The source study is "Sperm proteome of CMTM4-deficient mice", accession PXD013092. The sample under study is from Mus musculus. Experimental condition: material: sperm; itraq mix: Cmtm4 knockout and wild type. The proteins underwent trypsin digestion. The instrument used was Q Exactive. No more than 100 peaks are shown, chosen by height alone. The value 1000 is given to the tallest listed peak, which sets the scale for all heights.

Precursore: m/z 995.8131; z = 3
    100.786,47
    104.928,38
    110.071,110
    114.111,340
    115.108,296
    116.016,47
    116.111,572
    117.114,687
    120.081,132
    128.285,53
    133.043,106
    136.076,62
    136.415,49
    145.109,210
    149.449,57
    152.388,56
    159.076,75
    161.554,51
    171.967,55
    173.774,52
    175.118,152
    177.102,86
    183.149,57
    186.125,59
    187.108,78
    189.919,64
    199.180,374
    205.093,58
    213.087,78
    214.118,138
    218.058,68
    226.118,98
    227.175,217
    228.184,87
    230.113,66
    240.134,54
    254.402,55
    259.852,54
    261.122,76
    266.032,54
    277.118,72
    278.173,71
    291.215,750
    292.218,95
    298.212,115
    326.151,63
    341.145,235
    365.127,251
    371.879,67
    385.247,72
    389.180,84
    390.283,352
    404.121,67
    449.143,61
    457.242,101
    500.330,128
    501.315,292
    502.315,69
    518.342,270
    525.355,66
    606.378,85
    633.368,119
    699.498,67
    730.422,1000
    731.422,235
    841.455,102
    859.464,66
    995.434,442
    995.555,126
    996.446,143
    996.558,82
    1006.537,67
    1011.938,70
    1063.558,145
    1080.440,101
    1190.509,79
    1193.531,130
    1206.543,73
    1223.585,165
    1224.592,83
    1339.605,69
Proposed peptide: ILASSC[Carbamidomethyl]C[Carbamidomethyl]SSNILGSVNVC[Carbamidomethyl]GFEPDQVK[iTRAQ4plex] (0.99)
PTMs: carbamidomethylation on C6, carbamidomethylation on C7, carbamidomethylation on C18 and an iTRAQ 4-plex tag on K26; Calculated monoisotopic mass: 2984.4164 Da; Share of listed intensity explained: 71%; Cleavages seen: 14 of 25; From protein: Outer dense fiber protein 1 (Odf1, Q61999); Residues: 101-126; Organism: Mus musculus; Neutral mass: 2984.417 Da
Identified fragments: [(114.111, "reporter"), (115.108, "reporter"), (116.111, "reporter"), (117.114, "reporter"), (120.081, "imm. F"), (133.043, "imm. C(cam)"), (145.109, "tag ion"), (159.076, "AS internal"), (186.125, "VN-CO internal"), (187.108, "SV internal"), (199.180, "a2"), (213.087, "PD internal"), (214.118, "VN internal"), (218.058, "C[Carbamidomethyl]G internal"), (227.175, "b2"), (277.118, "FE internal"), (291.215, "y1"), (292.218, "y1 M+1"), (298.212, "b3"), (341.145, "PDQ internal"), (365.127, "C[Carbamidomethyl]GF internal"), (385.247, "b4"), (390.283, "y2"), (449.143, "C[Carbamidomethyl]SSN internal"), (500.330, "y3-H2O"), (501.315, "y3-NH3"), (502.315, "y3-NH3 M+1"), (518.342, "y3"), (633.368, "y4"), (730.422, "y5"), (731.422, "y5 M+1"), (841.455, "y6-H2O"), (859.464, "y6"), (1006.537, "y7"), (1063.558, "y8"), (1080.440, "b10"), (1193.531, "b11"), (1223.585, "y9"), (1224.592, "y9 M+1")]